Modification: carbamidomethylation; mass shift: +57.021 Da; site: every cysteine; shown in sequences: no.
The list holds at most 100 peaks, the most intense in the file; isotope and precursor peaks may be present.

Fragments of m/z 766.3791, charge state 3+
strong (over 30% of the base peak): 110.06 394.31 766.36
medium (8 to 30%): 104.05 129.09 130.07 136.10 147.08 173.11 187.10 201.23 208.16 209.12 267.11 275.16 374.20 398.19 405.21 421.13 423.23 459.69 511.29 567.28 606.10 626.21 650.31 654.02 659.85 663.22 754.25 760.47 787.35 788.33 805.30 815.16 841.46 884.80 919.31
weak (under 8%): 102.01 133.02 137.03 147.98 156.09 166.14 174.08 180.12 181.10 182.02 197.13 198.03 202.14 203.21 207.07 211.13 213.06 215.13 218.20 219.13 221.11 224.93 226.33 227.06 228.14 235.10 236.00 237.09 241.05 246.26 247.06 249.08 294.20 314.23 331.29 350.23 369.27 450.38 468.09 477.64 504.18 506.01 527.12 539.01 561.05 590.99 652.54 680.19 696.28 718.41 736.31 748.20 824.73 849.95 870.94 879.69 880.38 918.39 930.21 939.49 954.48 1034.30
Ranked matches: {"QPLTVEHMYEDISQDHVKK": "99%"}
Chemical formula: C100H157N27O33S | Monoisotopic mass: 2296.1158 Da | Error: -0.1 ppm | Explained intensity: 35% | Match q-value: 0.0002 | Precursor neutral mass: 2296.115 Da
Fragment assignments: 104.05 is immonium M | 110.06 is immonium H | 129.09 is y1-H2O+ | 136.10 is immonium Y | 147.08 is y1+ | 275.16 is y2+ | 374.20 is y3+ | 394.31 is b7-H2O++ or y10-H2O+++ | 423.23 is b4-NH3+ | 511.29 is y4+ | 626.21 is y5+ | 650.31 is b6-H2O+ | 754.25 is y6+ | 760.47 is p-H2O+++ | 787.35 is b7-H2O+ | 805.30 is b7+ | 841.46 is y7+ | 880.38 is y14++ | 918.39 is b8-H2O+ | 954.48 is y8+

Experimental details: The proteins were cleaved with trypsin. Which instrument? Orbitrap Fusion Lumos. The fragment scans are low resolution (about ±0.5 m/z).